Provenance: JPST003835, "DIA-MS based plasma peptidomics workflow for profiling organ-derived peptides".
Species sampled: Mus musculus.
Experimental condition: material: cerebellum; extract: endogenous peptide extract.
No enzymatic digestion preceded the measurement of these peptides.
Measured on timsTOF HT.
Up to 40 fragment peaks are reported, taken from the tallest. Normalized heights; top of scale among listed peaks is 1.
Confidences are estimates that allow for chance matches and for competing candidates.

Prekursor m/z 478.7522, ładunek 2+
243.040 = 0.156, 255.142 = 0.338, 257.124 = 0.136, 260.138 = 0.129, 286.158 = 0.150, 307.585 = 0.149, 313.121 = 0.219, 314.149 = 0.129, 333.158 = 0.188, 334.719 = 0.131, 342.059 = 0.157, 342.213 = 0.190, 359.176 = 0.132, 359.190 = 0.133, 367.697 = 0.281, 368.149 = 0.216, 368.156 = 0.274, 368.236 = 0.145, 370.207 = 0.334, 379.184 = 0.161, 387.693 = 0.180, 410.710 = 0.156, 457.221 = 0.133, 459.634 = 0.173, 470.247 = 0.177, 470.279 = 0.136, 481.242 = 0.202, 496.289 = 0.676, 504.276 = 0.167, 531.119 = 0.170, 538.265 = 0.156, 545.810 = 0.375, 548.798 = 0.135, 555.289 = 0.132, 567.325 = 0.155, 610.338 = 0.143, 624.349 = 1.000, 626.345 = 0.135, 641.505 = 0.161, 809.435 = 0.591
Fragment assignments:
- y2, 255.14
- y3, 368.24
- y5, 496.29
- y6, 567.33
- y7, 624.35
- y9, 809.44
- b3, 333.16
- prec-NH3++, 470.25
- int(QGA), 257.12
- int(GQGA), 314.15
What it could be:
#1 FGQGAGALVH: 99%
Modifications: none
Molecular formula: C43H65N13O12
Calculated mass: 955.4876 Da
Matched intensity: 40%
Bonds covered: 6 of 9
Residues the ladder does not order: G2-Q3, G6-A7, V9-H10